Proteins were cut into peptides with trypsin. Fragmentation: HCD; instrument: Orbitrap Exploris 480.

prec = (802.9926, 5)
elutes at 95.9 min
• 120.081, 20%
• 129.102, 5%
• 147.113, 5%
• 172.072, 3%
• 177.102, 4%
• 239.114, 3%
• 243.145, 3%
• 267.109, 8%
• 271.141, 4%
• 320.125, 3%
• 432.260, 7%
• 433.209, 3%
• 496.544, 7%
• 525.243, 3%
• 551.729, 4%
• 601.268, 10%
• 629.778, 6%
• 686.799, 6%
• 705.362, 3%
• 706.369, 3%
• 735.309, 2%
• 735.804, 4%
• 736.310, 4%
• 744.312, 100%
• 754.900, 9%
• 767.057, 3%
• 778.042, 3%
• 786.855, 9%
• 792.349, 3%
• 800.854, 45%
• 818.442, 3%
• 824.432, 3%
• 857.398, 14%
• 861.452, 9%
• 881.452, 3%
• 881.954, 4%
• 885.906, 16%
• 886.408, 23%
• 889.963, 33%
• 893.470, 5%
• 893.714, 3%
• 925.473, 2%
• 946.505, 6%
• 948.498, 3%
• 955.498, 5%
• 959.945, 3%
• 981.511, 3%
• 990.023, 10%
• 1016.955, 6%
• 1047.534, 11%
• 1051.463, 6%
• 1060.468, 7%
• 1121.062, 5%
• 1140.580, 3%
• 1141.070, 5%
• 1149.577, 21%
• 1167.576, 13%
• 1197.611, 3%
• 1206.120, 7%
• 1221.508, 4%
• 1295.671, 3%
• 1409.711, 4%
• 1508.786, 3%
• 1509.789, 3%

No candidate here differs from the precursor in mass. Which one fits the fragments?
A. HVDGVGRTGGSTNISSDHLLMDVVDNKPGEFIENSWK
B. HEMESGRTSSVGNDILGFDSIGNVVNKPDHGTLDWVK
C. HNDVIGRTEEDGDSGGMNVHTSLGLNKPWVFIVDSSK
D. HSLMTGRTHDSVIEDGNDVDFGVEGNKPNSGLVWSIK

B, HEMESGRTSSVGNDILGFDSIGNVVNKPDHGTLDWVK. Matches (b and y ions) = 3 for A, 30 for B, 2 for C and 2 for D.

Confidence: high, 99%
Explained peaks:
- 147.11: y(1)
- 432.26: y(3)
- 818.44: y(7)
- 955.50: y(8)
- 1167.58: y(10)
- 1295.67: y(11)
- 1409.71: y(12)
- 705.36: y(12)^2
- 1508.79: y(13)
- 754.90: y(13)^2
- 861.45: y(15)^2
- 889.96: y(16)^2
- 946.51: y(17)^2
- 990.02: y(18)^2
- 1047.53: y(19)^2
- 1121.06: y(20)^2
- 1149.58: y(21)^2
- 1206.12: y(22)^2
- 267.11: b(2)
- 551.73: b(10)^2
- 601.27: b(11)^2
- 629.78: b(12)^2
- 686.80: b(13)^2
- 744.31: b(14)^2
- 496.54: b(14)^3
- 800.85: b(15)^2
- 857.40: b(16)^2
- 885.91: b(17)^2
- 1016.96: b(19)^2
- 1060.47: b(20)^2
- 129.10: y(1)-18
- 881.45: y(16)-17^2
- 981.51: y(18)-17^2
- 1140.58: y(21)-18^2
- 1141.07: y(21)-17^2
- 1197.61: y(22)-17^2
- 735.31: b(14)-18^2
- 735.80: b(14)-17^2
- 792.35: b(15)-17^2
- 1051.46: b(20)-18^2
- 239.11: a(2)
- 172.07: GN internal
- 243.15: NK internal
- 271.14: VGN internal
- 320.13: GFD internal
- 433.21: LGFD internal
- 120.08: Imm-F
- 736.31: b(14)-17^2+i
- 881.95: y(16)-17^2+i
- 886.41: b(17)^2+i
- 1509.79: y(13)+i